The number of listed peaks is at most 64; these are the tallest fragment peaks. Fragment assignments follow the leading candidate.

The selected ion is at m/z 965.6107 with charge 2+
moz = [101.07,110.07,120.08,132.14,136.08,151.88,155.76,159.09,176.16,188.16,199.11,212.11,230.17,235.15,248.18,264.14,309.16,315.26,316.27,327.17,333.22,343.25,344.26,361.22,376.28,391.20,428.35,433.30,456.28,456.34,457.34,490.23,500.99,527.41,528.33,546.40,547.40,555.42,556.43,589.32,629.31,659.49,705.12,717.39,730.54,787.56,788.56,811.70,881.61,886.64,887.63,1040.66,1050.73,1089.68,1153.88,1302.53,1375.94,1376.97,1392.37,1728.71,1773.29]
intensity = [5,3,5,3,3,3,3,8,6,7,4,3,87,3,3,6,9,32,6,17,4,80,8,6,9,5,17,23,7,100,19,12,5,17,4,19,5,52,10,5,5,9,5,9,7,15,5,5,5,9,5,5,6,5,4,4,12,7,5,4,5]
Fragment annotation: imm. Y 136.08, a(1) 315.26, b(1) 343.25, y(1) 376.28, a(2) 428.35, y(2) 433.30, b(2) 456.34, b(2) iso1 457.34, a(3) 527.41, y(3) 546.40, y(3) iso1 547.40, b(3) 555.42, b(3) iso1 556.43, y(9)++ 589.32, y(4) 659.49, y(5) 730.54, y(6) 787.56, y(6) iso1 788.56, b(6) 881.61, y(7) 886.64, y(7) iso1 887.63, y(11) 1375.94, y(11) iso1 1376.97
Best candidate: [TMT6plex]-LLVPTQYVGAIIGK[TMT6plex] [99%]
Mods: a TMT 6/10/11-plex tag on the N-terminus and a TMT 6/10/11-plex tag on K14
Precursor mass error: -0.0 ppm
Share of listed intensity explained: 61%

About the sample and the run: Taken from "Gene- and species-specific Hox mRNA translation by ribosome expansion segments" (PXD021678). Taxon: Mus musculus. Proteolysis: trypsin. Fragment spectra were generated by HCD and measured on LTQ Orbitrap Elite. Fragments were measured at unit resolution, so match them within 0.5 m/z.